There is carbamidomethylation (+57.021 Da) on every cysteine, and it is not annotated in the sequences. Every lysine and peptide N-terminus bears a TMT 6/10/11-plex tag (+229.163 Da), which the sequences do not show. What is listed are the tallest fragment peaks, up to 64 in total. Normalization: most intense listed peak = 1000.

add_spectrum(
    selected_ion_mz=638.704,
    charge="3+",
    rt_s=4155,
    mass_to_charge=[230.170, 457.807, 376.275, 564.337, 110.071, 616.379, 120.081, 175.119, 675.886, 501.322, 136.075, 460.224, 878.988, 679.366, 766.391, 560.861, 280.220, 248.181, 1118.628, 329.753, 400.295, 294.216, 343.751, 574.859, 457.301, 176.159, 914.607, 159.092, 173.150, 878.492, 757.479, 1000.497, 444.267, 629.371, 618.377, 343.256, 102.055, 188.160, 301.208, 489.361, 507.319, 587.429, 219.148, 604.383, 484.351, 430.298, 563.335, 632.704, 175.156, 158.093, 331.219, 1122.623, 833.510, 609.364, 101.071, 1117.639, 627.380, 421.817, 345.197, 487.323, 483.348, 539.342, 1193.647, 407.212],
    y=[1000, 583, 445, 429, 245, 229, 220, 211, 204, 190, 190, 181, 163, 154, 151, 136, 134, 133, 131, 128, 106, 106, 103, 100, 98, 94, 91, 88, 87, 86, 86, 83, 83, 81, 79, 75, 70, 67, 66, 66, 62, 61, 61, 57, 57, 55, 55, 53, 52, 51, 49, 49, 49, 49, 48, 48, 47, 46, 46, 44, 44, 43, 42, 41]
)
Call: KVLDSFSN[+0.9840]GMK, high
PTMs: deamidation on N8 | Formula: C77[13C]12H147N16[15N]3O24S | Calculated mass: 1913.0901 Da | Bond coverage: 10 of 10 | Protein match: Hemoglobin subunit beta (HBB, P02070) | Protein positions: 65-75 | Taxon: Bos taurus | Precursor neutral mass: 1913.090 Da
Peak labels: tag ion at 230.170, b4²⁺ at 457.807, y1 at 376.275, y3 at 564.337, imm F at 120.081, b8²⁺ at 675.886, b5²⁺ at 501.322, y4 at 679.366, y5 at 766.391, b3²⁺ at 400.295, b1²⁺ at 294.216, b2²⁺ at 343.751, b6²⁺ at 574.859, b4 at 914.607, y7 at 1000.497, b7²⁺ at 618.377, y2 at 507.319, b1 at 587.429, precursor-H2O³⁺ at 632.704, b7-H2O²⁺ at 609.364

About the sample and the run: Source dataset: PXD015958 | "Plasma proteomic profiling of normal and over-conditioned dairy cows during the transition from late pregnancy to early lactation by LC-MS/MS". The sample material stems from Bos taurus. Sample details: strain: Holstein; material: blood plasma. Cleaved with trypsin. Spectra from Q Exactive Plus.